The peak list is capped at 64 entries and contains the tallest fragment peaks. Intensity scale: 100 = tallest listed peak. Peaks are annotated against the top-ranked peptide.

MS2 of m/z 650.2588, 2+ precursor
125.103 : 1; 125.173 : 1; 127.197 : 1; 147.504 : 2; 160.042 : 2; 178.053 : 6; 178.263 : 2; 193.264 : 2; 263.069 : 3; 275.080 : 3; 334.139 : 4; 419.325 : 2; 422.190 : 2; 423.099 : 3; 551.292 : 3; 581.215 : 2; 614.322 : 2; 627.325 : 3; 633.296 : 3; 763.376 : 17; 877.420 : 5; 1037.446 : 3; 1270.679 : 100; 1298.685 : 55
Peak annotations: y4 (551.292), y6 +PD (763.376), y7 +N (877.420), y8 +C[Carbamidomethyl] (1037.446), b2 +M[Oxidation]D (263.069), b3 +C[Carbamidomethyl] (423.099)
Sequence: M[Oxidation]DC[Carbamidomethyl]NPDVNYR, 90%
Mods: oxidation on M1 and carbamidomethylation on C3
Elemental formula: C51H78N16O20S2
Calculated mass: 1298.5020 Da
Mass error: +0.8 ppm
Backbone bonds with an ion: 4 of 9
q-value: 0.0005
Protein match: LD23647p (Dmel\CG5787, Q9VK59)
Location: 161-170
Neutral mass: 1298.503 Da
Order not fixed by the main ion series: M1-D2, P5-D6, V7-R10

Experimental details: Sample: Drosophila melanogaster. The study identifies proteins that bind Vha68-3 in Drosophila S2 cells. HA-tagged Vha68-3 was expressed and immunoprecipitated with anti-HA beads, and bound proteins were identified by label-free LC-MS/MS and compared with a control immunoprecipitation. Experimental condition: strain: S2 cell line; material: cells; extract: anti-HA immunoprecipitate, in-gel digest. Protein cleavage by trypsin. What were the spectra measured on? Orbitrap Fusion Lumos. Fragment m/z values are singly charged equivalents where a charge could be assigned, and as recorded otherwise.